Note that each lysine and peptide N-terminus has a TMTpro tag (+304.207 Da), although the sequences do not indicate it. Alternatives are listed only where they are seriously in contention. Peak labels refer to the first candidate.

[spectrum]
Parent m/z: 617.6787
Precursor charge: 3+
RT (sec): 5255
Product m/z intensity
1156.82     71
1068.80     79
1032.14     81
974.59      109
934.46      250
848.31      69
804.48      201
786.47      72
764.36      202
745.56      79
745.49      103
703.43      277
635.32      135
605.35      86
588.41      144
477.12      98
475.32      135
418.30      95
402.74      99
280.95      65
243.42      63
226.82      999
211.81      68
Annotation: 635.32 is y5 | 764.36 is y6 +E | 934.46 is y8 +GI | 418.30 is b1 +L | 475.32 is b2 +G | 588.41 is b3 +L | 703.43 is b4 +D | 804.48 is b5 +T | 974.59 is b7 +LG | 786.47 is b5-H2O
Putative peptide: LGLDTLGIETVERM
Reliability: high
Molecular formula: C74[13C]7H140N18[15N]2O26S; Calculated monoisotopic mass: 1850.0144 Da; Error: -0.1 ppm; Intensity explained: 45%; Cleavages seen: 9 of 13; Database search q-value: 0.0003

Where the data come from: Digest: trypsin. What were the spectra measured on? Orbitrap Fusion Lumos.